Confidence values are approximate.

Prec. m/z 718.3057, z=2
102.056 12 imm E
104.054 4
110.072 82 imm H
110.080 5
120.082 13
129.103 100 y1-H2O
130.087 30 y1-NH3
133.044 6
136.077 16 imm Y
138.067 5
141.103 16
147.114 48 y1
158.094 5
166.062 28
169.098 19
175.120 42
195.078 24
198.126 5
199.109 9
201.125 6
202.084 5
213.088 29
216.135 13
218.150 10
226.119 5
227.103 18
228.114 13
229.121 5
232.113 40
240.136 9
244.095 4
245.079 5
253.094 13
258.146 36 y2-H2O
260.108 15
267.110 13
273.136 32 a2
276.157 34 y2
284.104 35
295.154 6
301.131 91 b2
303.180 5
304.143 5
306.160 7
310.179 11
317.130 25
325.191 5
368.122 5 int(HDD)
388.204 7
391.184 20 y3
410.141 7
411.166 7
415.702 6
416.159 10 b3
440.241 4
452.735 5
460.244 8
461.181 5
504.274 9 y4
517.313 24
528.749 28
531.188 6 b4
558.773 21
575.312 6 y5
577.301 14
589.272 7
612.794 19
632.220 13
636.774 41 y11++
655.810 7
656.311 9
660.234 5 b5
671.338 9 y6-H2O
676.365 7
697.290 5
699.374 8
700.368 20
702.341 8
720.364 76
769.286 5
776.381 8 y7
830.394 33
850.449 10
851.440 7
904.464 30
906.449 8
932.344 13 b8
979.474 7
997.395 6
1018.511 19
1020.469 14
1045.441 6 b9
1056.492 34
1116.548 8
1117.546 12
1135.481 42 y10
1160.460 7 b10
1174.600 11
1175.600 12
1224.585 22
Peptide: YHDDESNALDEK, almost certain, 99%
Elemental formula: C59H86N16O26
Theoretical neutral mass: 1434.5899 Da
Mass error: +4.8 ppm
Share of listed intensity explained: 39%
Bond coverage: 10 of 11
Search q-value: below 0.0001
Organism: Candida albicans
Observed mass: 1434.597 Da
Order not fixed by the main ion series: S6-N7

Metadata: Sample from Candida albicans. Isolated mitochondria; filter-aided sample preparation with trypsin digestion on 30 kDa spin filters; LC-MS/MS on an LTQ Orbitrap Elite. Sample details: material: isolated mitochondria; extract: FASP trypsin digest. Peptides were produced with trypsin as the protease. MS2 spectra: HCD, acquired on LTQ Orbitrap Elite.